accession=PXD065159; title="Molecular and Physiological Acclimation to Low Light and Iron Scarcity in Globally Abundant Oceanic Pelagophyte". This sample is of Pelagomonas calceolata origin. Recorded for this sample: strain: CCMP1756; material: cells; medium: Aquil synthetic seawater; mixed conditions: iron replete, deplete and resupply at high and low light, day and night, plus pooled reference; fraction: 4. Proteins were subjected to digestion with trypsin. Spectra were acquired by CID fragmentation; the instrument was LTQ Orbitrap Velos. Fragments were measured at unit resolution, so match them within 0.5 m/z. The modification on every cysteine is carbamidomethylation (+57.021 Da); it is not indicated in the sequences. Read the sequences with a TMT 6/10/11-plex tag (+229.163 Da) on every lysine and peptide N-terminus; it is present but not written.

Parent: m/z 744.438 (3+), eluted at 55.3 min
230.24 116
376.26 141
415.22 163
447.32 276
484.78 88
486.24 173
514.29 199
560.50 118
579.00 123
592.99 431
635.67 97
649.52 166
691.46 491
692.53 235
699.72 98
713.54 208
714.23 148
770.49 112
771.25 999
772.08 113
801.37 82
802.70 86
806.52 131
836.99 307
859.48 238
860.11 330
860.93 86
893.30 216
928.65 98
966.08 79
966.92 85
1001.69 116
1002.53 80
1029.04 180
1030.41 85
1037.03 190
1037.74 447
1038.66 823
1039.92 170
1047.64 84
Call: ANVPKSELQDMIAK (0.99)
Mods: only the fixed ones
Formula: C90[13C]12H174N21[15N]3O28S
Calculated mass: 2230.2964 Da
Matched intensity: 69%
Backbone bonds with an ion: 11 of 13
Species: Pelagomonas calceolata
Observed mass: 2230.292 Da
Peak labels: y1 376.26; y2 447.32; y3 560.50; y4 691.46; y5 806.52; y7 1047.64; y11^2 859.48; y13^2 966.08; b2 415.22; b3 514.29; b5^2 484.78; b7^2 592.99; b8^2 649.52; b9^2 713.54; b10^2 771.25; b12^2 893.30; b13^2 928.65; b6-18 1037.74; b6-17 1038.66; a3 486.24; y4 13C 692.53